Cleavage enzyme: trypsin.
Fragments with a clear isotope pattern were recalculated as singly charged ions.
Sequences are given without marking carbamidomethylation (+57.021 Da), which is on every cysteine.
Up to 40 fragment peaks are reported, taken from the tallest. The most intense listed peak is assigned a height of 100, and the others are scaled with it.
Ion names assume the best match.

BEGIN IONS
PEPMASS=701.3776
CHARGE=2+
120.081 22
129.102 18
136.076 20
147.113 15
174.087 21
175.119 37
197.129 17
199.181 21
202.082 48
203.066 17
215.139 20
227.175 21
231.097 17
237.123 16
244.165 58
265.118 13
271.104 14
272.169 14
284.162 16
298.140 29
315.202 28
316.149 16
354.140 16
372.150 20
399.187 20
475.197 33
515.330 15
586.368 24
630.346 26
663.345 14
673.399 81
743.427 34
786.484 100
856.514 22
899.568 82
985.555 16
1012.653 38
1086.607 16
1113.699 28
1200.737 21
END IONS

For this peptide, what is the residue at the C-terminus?
K = lysine.

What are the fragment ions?
147.113 y1 +K | 244.165 y2 +P | 315.202 y3 +A | 630.346 y6 +SVE | 743.427 y7 +I | 856.514 y8 +I | 985.555 y9 +E | 1086.607 y10 +T | 203.066 b2 +DS | 316.149 b3 +L | 129.102 y1-H2O | 298.140 b3-H2O | 399.187 b4-H2O

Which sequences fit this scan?
DSLTEIISVEAPK 0.99

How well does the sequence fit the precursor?
Referenced to the computed m/z of 701.3772, the error is +0.5 ppm.

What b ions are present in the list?
b2 and b3.

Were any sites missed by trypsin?
None were missed.

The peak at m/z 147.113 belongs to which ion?
What appears at m/z 147.113 is y1, namely the last residue (K), charge 1+.